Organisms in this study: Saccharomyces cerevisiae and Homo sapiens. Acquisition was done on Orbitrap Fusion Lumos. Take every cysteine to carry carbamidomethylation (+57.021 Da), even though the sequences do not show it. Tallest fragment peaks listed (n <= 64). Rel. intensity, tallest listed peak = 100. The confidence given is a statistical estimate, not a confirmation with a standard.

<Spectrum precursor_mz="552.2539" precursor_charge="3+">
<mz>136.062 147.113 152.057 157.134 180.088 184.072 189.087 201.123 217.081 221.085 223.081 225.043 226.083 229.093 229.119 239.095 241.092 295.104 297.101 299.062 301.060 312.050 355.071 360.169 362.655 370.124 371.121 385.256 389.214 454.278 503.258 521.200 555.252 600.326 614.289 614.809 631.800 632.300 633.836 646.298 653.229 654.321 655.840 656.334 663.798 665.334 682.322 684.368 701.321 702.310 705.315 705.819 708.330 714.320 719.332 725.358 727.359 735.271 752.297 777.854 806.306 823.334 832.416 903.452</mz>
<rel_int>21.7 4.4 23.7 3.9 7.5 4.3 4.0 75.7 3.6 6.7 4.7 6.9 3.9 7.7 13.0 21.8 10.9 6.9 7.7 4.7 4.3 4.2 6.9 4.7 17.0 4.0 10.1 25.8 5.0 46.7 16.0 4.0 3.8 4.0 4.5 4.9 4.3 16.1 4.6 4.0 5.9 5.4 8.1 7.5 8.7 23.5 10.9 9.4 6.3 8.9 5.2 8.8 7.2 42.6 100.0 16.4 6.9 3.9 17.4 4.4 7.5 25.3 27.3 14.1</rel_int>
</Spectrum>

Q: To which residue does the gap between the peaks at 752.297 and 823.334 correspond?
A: A residue mass of 71.037, that of alanine (A), matches the observed gap of 71.037.

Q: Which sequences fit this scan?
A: NNES[Phospho]KVAISENNQK
Est. probability: 0.99

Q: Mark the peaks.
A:
147.113 → y1 +K
389.214 → y3 +NQ
503.258 → y4 +N
632.300 → y5 +E
719.332 → y6 +S
360.169 → y6++
832.416 → y7 +I
903.452 → y8 +A
229.093 → b2 +NN
653.229 → b5 +ES[Phospho]K
752.297 → b6 +V
823.334 → b7 +A
614.289 → y5-H2O
701.321 → y6-H2O
702.310 → y6-NH3
600.326 → y11-H3PO4++
705.315 → y12-NH3++
555.252 → b5-H3PO4
654.321 → b6-H3PO4
735.271 → b6-NH3
725.358 → b7-H3PO4
806.306 → b7-NH3
705.819 → y12-NH3++ M+1

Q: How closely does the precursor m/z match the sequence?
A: The theoretical value, m/z 552.2526, yields a relative error of +2.4 ppm.

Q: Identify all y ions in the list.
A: y1, y3, y4, y5, y6, y7 and y8.

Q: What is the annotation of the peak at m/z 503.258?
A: m/z 503.258 corresponds to y4, i.e. the last 4 residues (NNQK), charge 1+.